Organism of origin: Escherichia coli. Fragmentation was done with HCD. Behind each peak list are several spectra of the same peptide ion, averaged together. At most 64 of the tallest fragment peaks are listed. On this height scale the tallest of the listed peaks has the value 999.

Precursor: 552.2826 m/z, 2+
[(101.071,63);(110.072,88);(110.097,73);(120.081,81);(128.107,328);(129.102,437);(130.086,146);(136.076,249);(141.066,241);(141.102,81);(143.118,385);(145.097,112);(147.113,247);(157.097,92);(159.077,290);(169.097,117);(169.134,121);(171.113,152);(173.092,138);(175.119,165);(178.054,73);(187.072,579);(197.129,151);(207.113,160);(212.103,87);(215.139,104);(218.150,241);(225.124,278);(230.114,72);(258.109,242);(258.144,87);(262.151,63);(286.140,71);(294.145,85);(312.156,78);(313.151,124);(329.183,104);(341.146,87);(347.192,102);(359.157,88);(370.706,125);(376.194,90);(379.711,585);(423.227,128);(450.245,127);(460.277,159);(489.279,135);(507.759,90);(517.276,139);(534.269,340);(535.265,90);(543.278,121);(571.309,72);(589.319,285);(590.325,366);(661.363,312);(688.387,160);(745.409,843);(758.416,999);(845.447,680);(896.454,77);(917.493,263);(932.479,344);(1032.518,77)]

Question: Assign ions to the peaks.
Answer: 147.11 y1 +K, 218.15 y2 +A, 347.19 y3 +E, 460.28 y4 +L, 589.32 y5 +E, 688.39 y6 +V, 745.41 y7 +G, 917.49 y9 +AT, 1032.52 y10 +D, 187.07 b2 +AD, 258.11 b3 +A, 359.16 b4 +T, 129.10 y1-H2O, 130.09 y1-NH3, 329.18 y3-H2O, 571.31 y5-H2O, 450.25 y9-H2O 2+, 507.76 y10-H2O 2+, 341.15 b4-H2O, 159.08 a2, 230.11 a3, 543.28 p-H2O 2+, 258.14 internal-TGV, 286.14 internal-GVE

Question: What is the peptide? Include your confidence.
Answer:
1. ADATGVELEAK (0.99)

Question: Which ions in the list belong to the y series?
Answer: y1, y2, y3, y4, y5, y6, y7, y9 and y10.

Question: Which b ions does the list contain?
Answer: b2, b3 and b4.